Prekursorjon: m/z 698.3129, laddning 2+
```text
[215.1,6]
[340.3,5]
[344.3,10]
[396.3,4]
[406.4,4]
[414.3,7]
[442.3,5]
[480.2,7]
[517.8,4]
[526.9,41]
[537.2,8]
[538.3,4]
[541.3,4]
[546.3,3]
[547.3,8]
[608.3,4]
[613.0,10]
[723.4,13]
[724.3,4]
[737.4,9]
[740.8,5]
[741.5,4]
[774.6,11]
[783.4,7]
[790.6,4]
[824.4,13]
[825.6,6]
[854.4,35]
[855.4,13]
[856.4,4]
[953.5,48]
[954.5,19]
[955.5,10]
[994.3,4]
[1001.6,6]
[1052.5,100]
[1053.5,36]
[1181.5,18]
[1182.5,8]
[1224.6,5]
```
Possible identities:
1. TLEPMSAEMMQK (probable)
Mods: none
Formula: C57H98N14O20S3
Calculated mass: 1394.6244 Da
Bonds covered: 6 of 11
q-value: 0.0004
Taxon: Bdellovibrio bacteriovorus
Measured neutral mass: 1394.611 Da
Order not shown by the fragments: T1-L2, P4-M5, A7-E8, M10-K12
Assignments:
215.1	b2
344.3	b3
406.4	y3
517.8	y9-H2O++
526.9	y9++
537.2	y4
538.3	y4 13C
737.4	y6
824.4	y7
825.6	y7 13C
1052.5	y9
1053.5	y9 13C
1181.5	y10
1182.5	y10 13C

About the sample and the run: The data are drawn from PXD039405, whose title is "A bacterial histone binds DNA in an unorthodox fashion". The peptides come from proteins digested with trypsin. Fragmented using CID. Fragment m/z values are accurate only to about 0.5.